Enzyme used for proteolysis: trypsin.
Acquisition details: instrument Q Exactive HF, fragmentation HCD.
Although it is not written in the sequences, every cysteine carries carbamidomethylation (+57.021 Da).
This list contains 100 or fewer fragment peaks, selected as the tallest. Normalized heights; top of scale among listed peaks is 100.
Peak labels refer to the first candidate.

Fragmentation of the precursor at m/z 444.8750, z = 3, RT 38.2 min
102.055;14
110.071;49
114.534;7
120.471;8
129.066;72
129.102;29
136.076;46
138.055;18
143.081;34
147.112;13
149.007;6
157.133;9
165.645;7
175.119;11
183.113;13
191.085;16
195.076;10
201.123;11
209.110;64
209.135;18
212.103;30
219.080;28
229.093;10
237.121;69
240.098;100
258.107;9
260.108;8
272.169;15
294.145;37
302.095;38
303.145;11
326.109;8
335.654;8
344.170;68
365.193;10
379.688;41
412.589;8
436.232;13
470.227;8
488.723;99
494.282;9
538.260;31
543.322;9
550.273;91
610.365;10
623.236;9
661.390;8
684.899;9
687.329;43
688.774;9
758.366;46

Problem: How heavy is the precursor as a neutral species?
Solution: With 1.00728 as the proton mass, (m/z − 1.00728) × 3 = 1331.603 Da.

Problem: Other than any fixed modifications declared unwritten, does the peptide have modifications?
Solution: Modifications to report: none.

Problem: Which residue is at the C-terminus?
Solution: Arginine, symbol R.

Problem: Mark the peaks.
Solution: y1+ 175.119 | y3+ 436.232 | y4+ 550.273 | y5+ 687.329 | y5++ 344.170 | y6+ 758.366 | y6++ 379.688 | y8++ 488.723 | y9++ 538.260 | b2+ 258.107 | y5-NH3++ 335.654 | b2-H2O+ 240.098 | a1+ 102.055 | int SM-CO 191.085 | int SM 219.080 | immonium H 110.071

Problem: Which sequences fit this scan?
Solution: EQVSMAHNFNR
Reliability: high, 99%
Alternative assignments: -